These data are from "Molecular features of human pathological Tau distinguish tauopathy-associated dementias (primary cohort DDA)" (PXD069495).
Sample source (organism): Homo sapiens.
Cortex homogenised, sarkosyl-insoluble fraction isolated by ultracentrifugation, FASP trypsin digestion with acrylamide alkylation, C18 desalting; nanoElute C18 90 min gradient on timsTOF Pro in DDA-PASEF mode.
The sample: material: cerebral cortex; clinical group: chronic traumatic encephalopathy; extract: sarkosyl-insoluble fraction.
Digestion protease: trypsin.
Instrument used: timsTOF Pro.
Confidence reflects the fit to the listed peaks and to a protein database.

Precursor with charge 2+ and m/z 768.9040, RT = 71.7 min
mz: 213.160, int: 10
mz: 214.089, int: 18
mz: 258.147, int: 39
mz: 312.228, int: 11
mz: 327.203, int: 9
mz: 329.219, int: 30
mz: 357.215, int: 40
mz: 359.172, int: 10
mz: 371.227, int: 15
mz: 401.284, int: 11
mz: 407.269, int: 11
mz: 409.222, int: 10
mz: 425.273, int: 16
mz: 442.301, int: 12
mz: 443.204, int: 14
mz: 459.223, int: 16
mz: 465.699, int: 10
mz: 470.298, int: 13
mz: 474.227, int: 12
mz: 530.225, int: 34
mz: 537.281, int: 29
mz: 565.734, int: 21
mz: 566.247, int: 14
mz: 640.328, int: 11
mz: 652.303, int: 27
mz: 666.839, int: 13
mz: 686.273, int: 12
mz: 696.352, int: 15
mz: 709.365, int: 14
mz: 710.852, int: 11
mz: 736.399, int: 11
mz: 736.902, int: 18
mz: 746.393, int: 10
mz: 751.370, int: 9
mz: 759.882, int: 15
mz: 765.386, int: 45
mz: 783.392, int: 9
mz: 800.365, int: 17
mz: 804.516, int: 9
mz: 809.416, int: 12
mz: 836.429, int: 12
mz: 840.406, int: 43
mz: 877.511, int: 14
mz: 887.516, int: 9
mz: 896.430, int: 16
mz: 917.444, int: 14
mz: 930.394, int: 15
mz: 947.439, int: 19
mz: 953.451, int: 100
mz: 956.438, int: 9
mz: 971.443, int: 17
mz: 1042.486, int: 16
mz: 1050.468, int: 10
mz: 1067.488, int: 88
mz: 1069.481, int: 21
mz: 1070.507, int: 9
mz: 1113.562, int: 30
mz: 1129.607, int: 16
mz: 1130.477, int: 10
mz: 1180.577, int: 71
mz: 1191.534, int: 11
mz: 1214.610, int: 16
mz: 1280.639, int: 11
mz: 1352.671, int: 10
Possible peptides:
- VSAVLNGMLDQSFR (prob. 99%)
Molecular formula: C66H109N19O21S | Calculated mass: 1535.7766 Da | Explained intensity: 49% | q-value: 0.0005 | Protein's organism: Homo sapiens | Termini: one end was not made by the enzyme | Stretches of unproven order: V1-A3, S12-R14
Labelled peaks: 409.222: y3 +SFR; 537.281: y4 +Q; 652.303: y5 +D; 765.386: y6 +L; 896.430: y7 +M; 953.451: y8 +G; 1067.488: y9 +N; 1180.577: y10 +L; 640.328: y11^2 +V; 258.147: b3 +VSA; 357.215: b4 +V; 470.298: b5 +L; 1050.468: y9-NH3; 666.839: y12-H2O^2; 710.852: y13-NH3^2; 329.219: a4; 442.301: a5; 759.882: precursor-H2O^2; 213.160: internal-VL; 327.203: internal-VLN; 371.227: internal-SAVL